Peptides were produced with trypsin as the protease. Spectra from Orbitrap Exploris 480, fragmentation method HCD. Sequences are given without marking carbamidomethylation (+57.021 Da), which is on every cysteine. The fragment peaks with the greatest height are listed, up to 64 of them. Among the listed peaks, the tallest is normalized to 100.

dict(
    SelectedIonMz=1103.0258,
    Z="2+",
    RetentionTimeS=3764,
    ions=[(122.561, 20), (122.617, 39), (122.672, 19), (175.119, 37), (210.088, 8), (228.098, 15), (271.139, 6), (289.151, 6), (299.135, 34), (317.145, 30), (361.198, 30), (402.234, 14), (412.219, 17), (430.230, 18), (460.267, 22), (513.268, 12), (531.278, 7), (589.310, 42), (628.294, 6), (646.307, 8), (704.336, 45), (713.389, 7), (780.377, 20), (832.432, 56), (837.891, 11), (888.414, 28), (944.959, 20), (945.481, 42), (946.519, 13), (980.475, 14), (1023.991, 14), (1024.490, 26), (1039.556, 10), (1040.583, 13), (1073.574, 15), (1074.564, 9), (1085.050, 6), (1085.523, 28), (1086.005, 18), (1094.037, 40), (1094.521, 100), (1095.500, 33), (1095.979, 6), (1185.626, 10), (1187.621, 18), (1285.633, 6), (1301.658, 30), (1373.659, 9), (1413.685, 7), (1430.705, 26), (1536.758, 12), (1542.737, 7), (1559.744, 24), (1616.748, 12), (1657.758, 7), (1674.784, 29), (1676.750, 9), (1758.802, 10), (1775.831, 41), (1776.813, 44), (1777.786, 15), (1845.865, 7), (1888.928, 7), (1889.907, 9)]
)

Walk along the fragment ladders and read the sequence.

With a charge of 2+, the precursor at m/z 1103.0258 amounts to 2204.037 Da as a neutral molecule.

y series from the C-terminal end, starting value H2O + H+ (19.018):
y1 175.119: +156.101 = R
y2 361.198: +186.079 = W
y3 460.267: +99.069 = V
y4 589.310: +129.043 = E
y5 704.336: +115.026 = D
y6 832.432: +128.096 = K
y8 1073.574: +241.142 = perhaps L/I + Q (order unknown)
y9 1187.621: +114.047 = N
y10 1301.658: +114.037 = N
y11 1430.705: +129.047 = E
y12 1559.744: +129.039 = E
y13 1674.784: +115.040 = D
y14 1775.831: +101.047 = T
Remainder from the last y ion to MH+: 429.21 = a gap, not read here

Stepping through the b ions from the N-terminus, beginning from a proton (1.007):
b(n) 317.145: +316.138 = perhaps C(+57.02) + R (order unknown)
b(n) 430.230: +113.085 = L/I
b(n) 531.278: +101.048 = T
b(n) 646.307: +115.029 = D
b(n) 1616.748: +970.441 = a gap, not read here

That gives [316.138 Da]LTDEENN[241.142 Da]KDEVWR; these steps do not settle the rest. Leu and Ile weigh the same, so both are written L.

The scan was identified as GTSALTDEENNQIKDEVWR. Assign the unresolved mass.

316.138: GTSA, 316.138 by calculation
241.142: QI, 241.143 by calculation
Total: 2204.035 Da calculated, 2204.037 Da from the precursor.

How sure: very strong
Ion assignments: 175.119: y1, 228.098: b3-H2O, 289.151: a4, 299.135: b4-H2O, 317.145: b4, 361.198: y2, 402.234: a5, 412.219: b5-H2O, 430.230: b5, 460.267: y3, 513.268: b6-H2O, 531.278: b6, 589.310: y4, 628.294: b7-H2O, 646.307: b7, 704.336: y5, 780.377: y12^2, 832.432: y6, 837.891: y13^2, 888.414: y14^2, 944.959: y15^2, 980.475: y16^2, 1023.991: y17^2, 1024.490: y17^2 iso1, 1073.574: y8, 1094.521: prec-NH3^2, 1187.621: y9, 1301.658: y10, 1413.685: y11-NH3, 1430.705: y11, 1559.744: y12, 1616.748: b15, 1657.758: y13-NH3, 1674.784: y13, 1758.802: y14-NH3, 1775.831: y14